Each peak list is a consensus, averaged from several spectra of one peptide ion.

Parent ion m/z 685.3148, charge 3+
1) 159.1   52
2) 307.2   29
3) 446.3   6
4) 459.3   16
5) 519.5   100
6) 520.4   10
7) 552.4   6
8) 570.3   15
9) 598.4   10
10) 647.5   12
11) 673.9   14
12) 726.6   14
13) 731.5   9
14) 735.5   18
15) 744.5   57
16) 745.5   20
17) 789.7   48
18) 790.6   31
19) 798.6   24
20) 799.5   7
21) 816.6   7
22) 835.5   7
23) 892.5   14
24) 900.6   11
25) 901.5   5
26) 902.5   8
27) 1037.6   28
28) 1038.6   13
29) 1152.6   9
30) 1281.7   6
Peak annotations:
- y9++, 519.5
- y7, 744.5
- y13-H2O++, 789.7
- y2, 307.2
- y9, 1037.6
- y13++, 798.6
- y7 iso1, 745.5
- b4, 459.3
- b5-NH3, 570.3
- y9 iso1, 1038.6
- y6 or b10-NH3++, 647.5
- y8, 900.6
- y10, 1152.6
- b7, 902.5
- y11, 1281.7
- y4-NH3, 446.3
- y8 iso1, 901.5
Peptide call: TGNWQWEDHRPPSGVC[Carbamidomethyl]K, 0.99
Theoretical neutral mass: 2052.9224 Da
Bonds covered: 7 of 16

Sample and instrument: Sampled organism(s): Zea mays. Fragmentation by HCD. Fragment masses are of low resolution, good to about 0.5 m/z.